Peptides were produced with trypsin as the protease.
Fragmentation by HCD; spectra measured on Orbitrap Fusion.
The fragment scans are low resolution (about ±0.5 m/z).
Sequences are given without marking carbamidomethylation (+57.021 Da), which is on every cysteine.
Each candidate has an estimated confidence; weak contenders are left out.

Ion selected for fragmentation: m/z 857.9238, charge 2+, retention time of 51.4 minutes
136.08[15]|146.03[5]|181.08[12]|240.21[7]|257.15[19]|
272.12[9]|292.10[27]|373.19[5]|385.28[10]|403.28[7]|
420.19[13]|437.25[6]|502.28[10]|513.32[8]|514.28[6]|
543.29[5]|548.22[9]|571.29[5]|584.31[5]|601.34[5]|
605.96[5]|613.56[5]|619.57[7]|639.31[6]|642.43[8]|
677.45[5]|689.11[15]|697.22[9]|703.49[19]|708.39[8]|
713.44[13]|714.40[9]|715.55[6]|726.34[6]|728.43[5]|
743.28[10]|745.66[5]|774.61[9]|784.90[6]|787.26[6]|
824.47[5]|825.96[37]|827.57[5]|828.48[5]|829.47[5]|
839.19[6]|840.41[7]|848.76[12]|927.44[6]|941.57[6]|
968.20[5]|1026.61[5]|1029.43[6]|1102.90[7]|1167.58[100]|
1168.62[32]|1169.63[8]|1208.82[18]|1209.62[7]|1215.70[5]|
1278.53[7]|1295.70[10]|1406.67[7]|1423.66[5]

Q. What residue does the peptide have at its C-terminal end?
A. R, that is, arginine.

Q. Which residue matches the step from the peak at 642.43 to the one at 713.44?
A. The gap equals 71.01 and corresponds to alanine (A), which has a residue mass of 71.04.

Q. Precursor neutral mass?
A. The value is 1713.833 Da, the product of (m/z − 1.00728) and 2.

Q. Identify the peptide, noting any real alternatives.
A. YQQQPEDLAEQLPR
How sure: 0.99
Other contenders: none in contention

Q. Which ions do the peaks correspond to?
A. 272.12 y2, 292.10 b2, 385.28 y3, 403.28 b3-NH3, 420.19 b3, 513.32 y4, 548.22 b4, 584.31 y10++, 642.43 y5, 703.49 y12-H2O++, 713.44 y6, 848.76 precursor-H2O++, 941.57 y8, 1167.58 y10, 1168.62 y10 iso1, 1295.70 y11, 1406.67 y12-NH3, 1423.66 y12

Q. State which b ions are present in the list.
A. b2, b3 and b4.

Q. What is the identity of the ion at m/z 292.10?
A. m/z 292.10, ion b2, the first 2 residues (YQ), charge 1+.